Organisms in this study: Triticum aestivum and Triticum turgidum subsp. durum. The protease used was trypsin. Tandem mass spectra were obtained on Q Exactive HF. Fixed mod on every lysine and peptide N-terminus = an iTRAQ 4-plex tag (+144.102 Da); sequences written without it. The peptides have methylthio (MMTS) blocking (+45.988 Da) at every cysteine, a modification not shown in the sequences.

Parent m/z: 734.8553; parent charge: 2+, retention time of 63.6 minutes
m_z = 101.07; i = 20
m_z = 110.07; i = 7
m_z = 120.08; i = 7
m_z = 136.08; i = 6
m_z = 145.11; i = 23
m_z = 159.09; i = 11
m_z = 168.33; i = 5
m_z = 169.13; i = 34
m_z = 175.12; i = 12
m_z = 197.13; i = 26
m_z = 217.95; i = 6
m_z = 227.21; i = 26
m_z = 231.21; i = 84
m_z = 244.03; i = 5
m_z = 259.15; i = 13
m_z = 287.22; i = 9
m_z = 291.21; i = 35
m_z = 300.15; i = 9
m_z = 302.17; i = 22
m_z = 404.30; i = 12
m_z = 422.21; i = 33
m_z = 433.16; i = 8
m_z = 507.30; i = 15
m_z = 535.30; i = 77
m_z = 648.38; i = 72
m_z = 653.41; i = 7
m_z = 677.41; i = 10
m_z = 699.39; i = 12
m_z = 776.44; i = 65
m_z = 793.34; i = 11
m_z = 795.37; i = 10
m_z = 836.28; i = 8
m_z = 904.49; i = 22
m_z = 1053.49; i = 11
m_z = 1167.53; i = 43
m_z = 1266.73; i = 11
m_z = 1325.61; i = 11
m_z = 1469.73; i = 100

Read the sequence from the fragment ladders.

Precursor m/z = 734.8553, charge = 2+, neutral mass = 1467.696 Da.

b series from the N-terminal end, starting value H+ (1.007):
b1 259.15: +258.14 = N with the terminal +144.10
b2 422.21: +163.06 = Y
b3 535.30: +113.09 = L/I
b4 648.38: +113.08 = L/I
b5 776.44: +128.06 = Q
b6 904.49: +128.05 = Q
b7 1053.49: +149.00 = C(+45.99)
b8 1167.53: +114.04 = N
End of the b ladder to MH+ - H2O: 283.16 = a stretch of undetermined residues

That gives NYLLQQCN<gap 283.16>; these steps do not settle the rest. Leu and Ile weigh the same, so both are written L.

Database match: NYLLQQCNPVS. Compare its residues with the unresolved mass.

PVS weighs 283.153, for the gap of 283.16.
Total: 1467.697 Da calculated, 1467.696 Da from the precursor.

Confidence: 0.99
Annotation: 101.07: imm(Q), 136.08: imm(Y), 145.11: whole tag, 169.13: internal PV-CO, 197.13: internal PV, 259.15: b1, 302.17: y3, 422.21: b2, 507.30: a3, 535.30: b3, 648.38: b4, 776.44: b5, 904.49: b6, 1053.49: b7, 1167.53: b8